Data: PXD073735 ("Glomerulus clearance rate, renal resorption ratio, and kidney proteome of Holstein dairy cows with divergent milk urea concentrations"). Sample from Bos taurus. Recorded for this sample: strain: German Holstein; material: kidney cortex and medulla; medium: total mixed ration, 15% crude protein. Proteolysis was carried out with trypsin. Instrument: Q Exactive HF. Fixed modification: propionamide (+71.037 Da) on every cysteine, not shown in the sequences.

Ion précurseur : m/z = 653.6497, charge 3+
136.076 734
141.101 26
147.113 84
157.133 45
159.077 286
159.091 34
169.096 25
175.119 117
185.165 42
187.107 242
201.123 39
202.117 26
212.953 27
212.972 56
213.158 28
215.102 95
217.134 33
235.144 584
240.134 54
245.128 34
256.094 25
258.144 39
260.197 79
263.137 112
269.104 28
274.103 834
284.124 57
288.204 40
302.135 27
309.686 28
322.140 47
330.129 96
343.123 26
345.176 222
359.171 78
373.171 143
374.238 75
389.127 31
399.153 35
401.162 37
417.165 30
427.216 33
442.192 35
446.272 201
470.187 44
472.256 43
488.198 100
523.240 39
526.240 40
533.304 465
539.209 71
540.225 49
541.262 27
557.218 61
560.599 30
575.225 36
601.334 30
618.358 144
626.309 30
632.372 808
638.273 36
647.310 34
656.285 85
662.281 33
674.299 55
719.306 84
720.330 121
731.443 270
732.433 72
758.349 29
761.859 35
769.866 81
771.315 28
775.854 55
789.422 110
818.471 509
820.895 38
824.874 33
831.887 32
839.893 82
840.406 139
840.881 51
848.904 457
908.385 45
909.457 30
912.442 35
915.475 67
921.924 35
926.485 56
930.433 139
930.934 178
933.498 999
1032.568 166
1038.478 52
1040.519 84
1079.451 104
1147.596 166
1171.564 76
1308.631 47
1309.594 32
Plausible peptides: {"VYGTVMHMNHGNPFNLK": 0.99}
Precursor mass error: -0.9 ppm
Cleavages seen: 13 of 16
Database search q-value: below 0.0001
Observed mass: 1957.927 Da
Order not fixed by the main ion series: G3-T4, G11-N12, P13-F14
Fragment ions: immonium Y (136.076) | y1 (147.113) | a2 (235.144) | internal GTV-18 (240.134) | b2-18 (245.128) | internal GTV (258.144) | y2 (260.197) | b2 (263.137) | y5^2 (309.686) | internal YGT (322.140) | internal NPF (359.171) | y3 (374.238) | internal PFNL (472.256) | y5-17 (601.334) | y5 (618.358) | b12-18^2 (662.281) | y12^2 (720.330) | y13^2 (769.866) | y7 (789.422) | y15-18^2 (839.893) | y15^2 (848.904) | y8-17 (909.457) | y16-17^2 (921.924) | y8 (926.485) | y16^2 (930.433) | y16^2+i (930.934) | y9 (1040.519) | y10 (1171.564) | y11 (1308.631)
Likely also present: SADVDSVVSGTLR/2 at m/z 653.33, with b2 (159.077) | y1 (175.119) | b3 (274.103) | y2 (288.204) | b4 (373.171) | y4 (446.272) | b5 (488.198) | y5 (533.304) | b6 (575.225) | y6 (632.372) | b7 (674.299) | y7 (731.443) | y8 (818.471) | y9 (933.498) | y10 (1032.568) | y11 (1147.596)